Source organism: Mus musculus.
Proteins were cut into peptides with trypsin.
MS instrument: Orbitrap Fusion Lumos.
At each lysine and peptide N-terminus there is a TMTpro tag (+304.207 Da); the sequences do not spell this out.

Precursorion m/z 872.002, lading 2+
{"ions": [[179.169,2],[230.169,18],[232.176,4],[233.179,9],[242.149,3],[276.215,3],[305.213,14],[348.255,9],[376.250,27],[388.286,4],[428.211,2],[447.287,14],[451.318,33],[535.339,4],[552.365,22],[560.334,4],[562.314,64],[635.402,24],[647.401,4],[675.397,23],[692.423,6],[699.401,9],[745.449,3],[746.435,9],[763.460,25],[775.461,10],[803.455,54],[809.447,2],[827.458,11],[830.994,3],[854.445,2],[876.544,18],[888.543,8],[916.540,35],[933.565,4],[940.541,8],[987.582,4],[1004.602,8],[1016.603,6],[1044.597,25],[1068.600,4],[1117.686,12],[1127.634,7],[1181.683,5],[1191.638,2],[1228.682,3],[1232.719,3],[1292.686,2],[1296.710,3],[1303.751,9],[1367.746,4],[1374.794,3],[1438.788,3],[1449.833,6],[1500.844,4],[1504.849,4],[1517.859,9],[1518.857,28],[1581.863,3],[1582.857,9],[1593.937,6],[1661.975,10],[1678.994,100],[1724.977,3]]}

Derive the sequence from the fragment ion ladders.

The precursor is at m/z 872.002, its charge is 2+, and its neutral mass is 1741.989 Da.

y ladder from the C-terminus, baseline water + proton = 19.018:
y1 451.318: +432.300 = K(+304.21)
y2 552.365: +101.047 = T
y3 699.401: +147.036 = M(+15.99)
y4 827.458: +128.057 = Q
y5 940.541: +113.083 = L/I
y6 1068.600: +128.059 = Q
y7 1181.683: +113.083 = L/I
y8 1296.710: +115.027 = D
y9 1367.746: +71.036 = A
MH+ - last y ion: 375.25 = A with the terminal +304.21

b series read N-terminus first; origin at a proton (1.007):
b1 376.250: +375.243 = A with the terminal +304.21
b2 447.287: +71.037 = A
b3 562.314: +115.027 = D
b4 675.397: +113.083 = L/I
b5 803.455: +128.058 = Q
b6 916.540: +113.085 = L/I
b7 1044.597: +128.057 = Q
b8 1191.638: +147.041 = M(+15.99)
b9 1292.686: +101.048 = T
Subtracting water and the last b ion from MH+: 432.30 = K(+304.21)

So the match is AADLQIQM[Oxidation]TK, and its mass works out to 1741.989 Da. The masses do not tell L from I, so that choice is not read from the ladders.

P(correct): 99%
Ion assignments:
451.318,y1 +K
552.365,y2 +T
699.401,y3 +M[Oxidation]
827.458,y4 +Q
940.541,y5 +I
1068.600,y6 +Q
1181.683,y7 +L
1296.710,y8 +D
1367.746,y9 +A
376.250,b1 +A
447.287,b2 +A
562.314,b3 +D
675.397,b4 +L
803.455,b5 +Q
916.540,b6 +I
1044.597,b7 +Q
1191.638,b8 +M[Oxidation]
1292.686,b9 +T
535.339,y2-NH3
635.402,y3-CH4SO
763.460,y4-CH4SO
809.447,y4-H2O
876.544,y5-CH4SO
1004.602,y6-CH4SO
1117.686,y7-CH4SO
1232.719,y8-CH4SO
1303.751,y9-CH4SO
1127.634,b8-CH4SO
1228.682,b9-CH4SO
348.255,a1
647.401,a4
775.461,a5
888.543,a6
1016.603,a7
242.149,int LQ
428.211,int ADLQ
305.213,intact tag